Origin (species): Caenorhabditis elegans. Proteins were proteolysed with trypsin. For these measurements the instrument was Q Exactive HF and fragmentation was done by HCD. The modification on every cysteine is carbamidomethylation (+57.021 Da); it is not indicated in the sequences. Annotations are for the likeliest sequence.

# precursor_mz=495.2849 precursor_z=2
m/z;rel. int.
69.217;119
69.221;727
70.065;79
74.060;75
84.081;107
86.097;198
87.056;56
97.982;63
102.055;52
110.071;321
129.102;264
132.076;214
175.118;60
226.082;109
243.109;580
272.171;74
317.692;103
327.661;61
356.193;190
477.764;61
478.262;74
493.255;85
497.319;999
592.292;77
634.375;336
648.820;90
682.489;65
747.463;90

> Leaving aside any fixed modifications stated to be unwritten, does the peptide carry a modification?
Modifications to report: none.

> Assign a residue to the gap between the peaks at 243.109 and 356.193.
The gap is 113.084, which matches leucine or isoleucine (L/I), residue mass 113.084.

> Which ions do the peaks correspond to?
175.118 = y1, 272.171 = y2, 497.319 = y4, 634.375 = y5, 317.692 = y5++, 747.463 = y6, 243.109 = b2, 356.193 = b3, 493.255 = b4, 226.082 = b2-NH3, 87.056 = a1, 70.065 = imm P, 84.081 = imm K-NH3, 86.097 = imm L/I, 110.071 = imm H

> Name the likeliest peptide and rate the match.
- NQLHPKPR - very high

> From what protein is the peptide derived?
Large ribosomal subunit protein uL30 (rpl-7, O01802), residues 95 to 102.

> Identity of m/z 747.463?
At m/z 747.463 the ion is y6, which denotes the last 6 residues (LHPKPR), charge 1+.

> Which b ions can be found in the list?
b2, b3 and b4.